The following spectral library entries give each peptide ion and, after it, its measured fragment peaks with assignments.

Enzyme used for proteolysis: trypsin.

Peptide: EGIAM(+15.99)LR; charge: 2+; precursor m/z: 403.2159
102.055	14	a1
113.069	2	?
116.071	4	?
120.081	57	?
129.100	61	?
136.075	19	?
138.054	3	?
141.073	7	?
143.114	16	?
147.113	13	?
157.121	9	?
159.080	6	?
169.064	18	?
171.102	6	?
175.119	32	y1
177.101	4	?
180.101	8	?
183.136	5	?
185.119	10	?
187.075	13	?
197.129	3	?
199.155	12	?
203.111	7	?
211.144	2	?
216.134	9	?
219.135	14	?
219.142	31	?
227.139	9	?
229.167	3	?
240.122	5	?
244.167	3	?
247.119	20	?
247.235	2	?
253.643	7	y4²⁺
254.150	24	?
271.176	5	y2-NH3
282.145	14	b3-H2O
288.204	43	y2
310.184	2	y5²⁺
313.187	13	?
322.185	13	?
325.189	4	?
353.184	11	b4-H2O
371.240	21	y3-CH4SO
375.204	5	?
386.204	8	?
415.257	5	?
435.239	36	y3
442.278	100	y4-CH4SO
462.238	5	?
506.276	91	y4
517.273	18	?
545.328	5	?
555.363	11	y5-CH4SO
559.291	35	?
565.318	3	?
612.387	10	y6-CH4SO
619.361	10	y5
628.368	6	?
645.372	6	?
676.383	8	y6
692.372	8	?
723.417	14	?
769.424	7	?
Probability correct: 99%